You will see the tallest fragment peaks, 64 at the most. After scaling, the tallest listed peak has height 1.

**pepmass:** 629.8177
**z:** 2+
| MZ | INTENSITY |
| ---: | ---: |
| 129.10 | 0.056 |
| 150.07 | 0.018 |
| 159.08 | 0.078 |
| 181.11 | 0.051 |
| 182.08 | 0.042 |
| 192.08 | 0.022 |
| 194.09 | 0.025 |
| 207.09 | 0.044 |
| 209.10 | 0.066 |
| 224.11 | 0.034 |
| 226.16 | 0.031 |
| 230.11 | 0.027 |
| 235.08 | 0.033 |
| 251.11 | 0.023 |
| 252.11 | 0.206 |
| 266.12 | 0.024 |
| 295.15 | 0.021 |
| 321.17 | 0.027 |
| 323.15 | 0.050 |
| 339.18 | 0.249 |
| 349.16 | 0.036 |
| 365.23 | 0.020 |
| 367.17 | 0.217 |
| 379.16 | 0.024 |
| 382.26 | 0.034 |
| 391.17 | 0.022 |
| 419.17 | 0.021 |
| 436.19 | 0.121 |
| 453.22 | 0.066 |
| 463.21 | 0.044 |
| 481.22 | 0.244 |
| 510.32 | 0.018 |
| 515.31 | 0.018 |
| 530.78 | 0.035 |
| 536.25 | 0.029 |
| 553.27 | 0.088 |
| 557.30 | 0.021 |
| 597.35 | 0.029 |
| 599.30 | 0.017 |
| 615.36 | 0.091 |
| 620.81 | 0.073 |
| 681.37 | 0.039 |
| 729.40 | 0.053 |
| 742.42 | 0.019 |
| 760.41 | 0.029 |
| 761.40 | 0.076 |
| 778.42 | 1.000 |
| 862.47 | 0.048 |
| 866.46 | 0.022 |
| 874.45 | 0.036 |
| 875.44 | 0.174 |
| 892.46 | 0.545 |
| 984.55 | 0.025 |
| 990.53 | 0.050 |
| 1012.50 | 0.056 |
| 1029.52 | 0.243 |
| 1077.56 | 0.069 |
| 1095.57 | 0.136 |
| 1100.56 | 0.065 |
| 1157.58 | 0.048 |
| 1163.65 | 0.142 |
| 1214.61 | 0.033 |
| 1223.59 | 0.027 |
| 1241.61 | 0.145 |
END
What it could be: {"TGAHNPKRQSY": 0.99}
Calculated mass: 1257.6214 Da
Precursor mass error: -0.5 ppm
Cleavages seen: 10 of 10
Protein's organism: Caenorhabditis elegans
Measured neutral mass: 1257.621 Da
Specificity: one end was not made by the enzyme
Interpreted peaks: y1 (182.08); y4 (553.27); y5 (681.37); y6 (778.42); y7 (892.46); y8 (1029.52); y9 (1100.56); y10 (1157.58); b2 (159.08); b3 (230.11); b4 (367.17); b5 (481.22); b8 (862.47); b9 (990.53); b10 (1077.56); y3-H2O (379.16); y4-NH3 (536.25); y6-H2O (760.41); y6-NH3 (761.40); y7-H2O (874.45); y7-NH3 (875.44); y8-NH3 (1012.50); b4-H2O (349.16); b5-H2O (463.21); a4 (339.18); a5 (453.22); parent-H2O 2+ (620.81); int. AH-CO (181.11); int. AH (209.10); int. HN-CO (224.11); int. PK (226.16); int. HN (252.11); int. GAH (266.12); int. AHN (323.15); int. PKR (382.26); int. PKRQ (510.32); int. PKRQS (597.35)

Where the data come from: Species: Caenorhabditis elegans. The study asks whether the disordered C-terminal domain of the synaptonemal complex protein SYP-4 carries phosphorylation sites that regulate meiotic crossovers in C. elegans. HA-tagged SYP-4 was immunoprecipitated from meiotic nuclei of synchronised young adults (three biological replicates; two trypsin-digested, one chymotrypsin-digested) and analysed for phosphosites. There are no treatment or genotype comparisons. Cleaved with chymotrypsin.